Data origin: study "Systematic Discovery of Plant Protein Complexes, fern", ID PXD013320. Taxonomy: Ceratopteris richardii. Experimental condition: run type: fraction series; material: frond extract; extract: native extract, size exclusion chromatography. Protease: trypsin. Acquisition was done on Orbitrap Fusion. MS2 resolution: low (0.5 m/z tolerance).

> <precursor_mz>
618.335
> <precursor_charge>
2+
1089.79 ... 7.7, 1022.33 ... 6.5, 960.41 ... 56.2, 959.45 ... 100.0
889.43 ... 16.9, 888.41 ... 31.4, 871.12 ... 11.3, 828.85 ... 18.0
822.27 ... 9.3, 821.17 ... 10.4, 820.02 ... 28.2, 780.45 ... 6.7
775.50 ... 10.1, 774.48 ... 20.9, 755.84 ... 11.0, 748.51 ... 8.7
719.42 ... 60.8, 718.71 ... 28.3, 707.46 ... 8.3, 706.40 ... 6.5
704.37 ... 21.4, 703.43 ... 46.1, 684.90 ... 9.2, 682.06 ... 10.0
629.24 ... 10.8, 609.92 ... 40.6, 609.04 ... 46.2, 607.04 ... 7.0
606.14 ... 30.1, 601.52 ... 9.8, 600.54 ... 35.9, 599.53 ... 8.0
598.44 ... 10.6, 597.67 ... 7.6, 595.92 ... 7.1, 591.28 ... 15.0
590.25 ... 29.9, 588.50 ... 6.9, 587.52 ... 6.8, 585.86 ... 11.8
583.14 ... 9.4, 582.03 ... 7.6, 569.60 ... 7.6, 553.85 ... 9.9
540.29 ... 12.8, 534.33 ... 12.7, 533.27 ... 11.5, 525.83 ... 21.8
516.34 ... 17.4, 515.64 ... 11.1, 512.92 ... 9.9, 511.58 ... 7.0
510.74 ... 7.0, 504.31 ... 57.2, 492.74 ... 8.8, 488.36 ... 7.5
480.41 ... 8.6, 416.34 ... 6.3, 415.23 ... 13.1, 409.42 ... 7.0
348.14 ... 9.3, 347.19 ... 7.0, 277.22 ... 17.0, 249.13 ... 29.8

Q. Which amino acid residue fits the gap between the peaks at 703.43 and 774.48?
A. They sit 71.05 apart, and that matches alanine (A) (residue mass 71.04).

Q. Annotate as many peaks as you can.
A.
a2: 249.13
b2: 277.22
y3: 347.19
b3: 348.14
y9 2+: 480.41
b5-NH3: 516.34
b5: 533.27
y5: 590.25
y5 13C: 591.28
p-H2O 2+: 609.04
b6-NH3: 629.24
y6: 703.43
y6 13C: 704.37
y7: 774.48
y7 13C: 775.50
y8: 888.41
y9: 959.45
y9 13C: 960.41
b10: 1089.79

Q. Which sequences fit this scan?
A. YLANAINEVTK
Est. probability: 99%
Other possibilities: none in contention

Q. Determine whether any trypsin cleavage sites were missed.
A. No.

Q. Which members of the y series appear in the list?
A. y3, y5, y6, y7, y8 and y9.